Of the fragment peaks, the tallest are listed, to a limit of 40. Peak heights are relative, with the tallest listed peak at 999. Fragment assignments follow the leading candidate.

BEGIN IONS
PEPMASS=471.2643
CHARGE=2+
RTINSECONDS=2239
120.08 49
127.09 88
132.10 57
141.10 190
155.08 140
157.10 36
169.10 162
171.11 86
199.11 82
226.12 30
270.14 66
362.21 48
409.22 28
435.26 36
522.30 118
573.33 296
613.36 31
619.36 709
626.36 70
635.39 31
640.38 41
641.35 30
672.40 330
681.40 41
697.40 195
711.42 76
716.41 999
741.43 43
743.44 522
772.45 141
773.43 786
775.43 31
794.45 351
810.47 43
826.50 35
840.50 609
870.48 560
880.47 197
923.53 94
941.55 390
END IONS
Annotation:
m/z 409.22: y3
m/z 522.30: y4
m/z 619.36: y5
m/z 716.41: y6
m/z 773.43: y7
m/z 870.48: y8
m/z 169.10: b2
m/z 226.12: b3
m/z 141.10: a2
m/z 127.09: internal PG-28
m/z 155.08: internal PG
m/z 120.08: immonium F
Best hit: APGPPISRF - confident, 99%
Mods: none
Formula: C44H68N12O11
Matched intensity: 49%
Cleavages seen: 6 of 8
Measured neutral mass: 940.514 Da

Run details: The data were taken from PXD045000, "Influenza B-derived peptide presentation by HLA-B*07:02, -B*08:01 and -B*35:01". The sample is from Homo sapiens. The sample: strain: C1R.B*07:02; material: B-lymphoblastoid cells; genotype: transfected with HLA-B*07:02; treatment: uninfected; extract: HLA class I peptides immunopurified with W6/32 antibody; fraction: pool 7. Prep note: protease digestion skipped. Tandem mass spectra were obtained on Q Exactive.